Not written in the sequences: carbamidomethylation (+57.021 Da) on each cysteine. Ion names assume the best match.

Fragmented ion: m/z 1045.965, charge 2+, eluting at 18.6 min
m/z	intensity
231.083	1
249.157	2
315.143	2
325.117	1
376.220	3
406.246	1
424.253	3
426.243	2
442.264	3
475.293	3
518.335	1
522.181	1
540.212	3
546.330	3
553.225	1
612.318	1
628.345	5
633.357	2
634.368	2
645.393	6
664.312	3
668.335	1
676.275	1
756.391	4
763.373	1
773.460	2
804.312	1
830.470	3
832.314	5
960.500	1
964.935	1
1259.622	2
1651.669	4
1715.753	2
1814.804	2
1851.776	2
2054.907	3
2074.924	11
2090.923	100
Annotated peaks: 2090.923 is precursor; 832.314 is b6; 1651.669 is b14-17; 540.212 is b4; 1259.622 is y11; 633.357 is y5; 960.500 is y8
First choice: YFNDYEPSDPETPIEFK (0.90)
Elemental formula: C97H131N19O33 | Calculated mass: 2089.9157 Da | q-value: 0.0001 | Source protein: Spindle pole body component SPC97 (SPC97, P38863) | Position in protein: 77-93 | Precursor neutral mass: 2089.915 Da | Residues whose order the peaks leave open: Y1-D4, Y5-E6, P7-D9, P10-T12, P13-K17

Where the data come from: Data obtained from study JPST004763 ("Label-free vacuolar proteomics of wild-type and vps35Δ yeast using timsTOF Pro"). Sampled organism(s): Saccharomyces cerevisiae. Isolated vacuoles digested with the iST kit; label-free DDA-PASEF on a timsTOF Pro; searched against UniProt yeast with PEAKS Studio X at 1% FDR. Recorded for this sample: strain: BY4741; material: isolated vacuoles; genotype: vps35 deletion; time: stationary phase. Protease for the digest: trypsin. What were the spectra measured on? timsTOF Pro.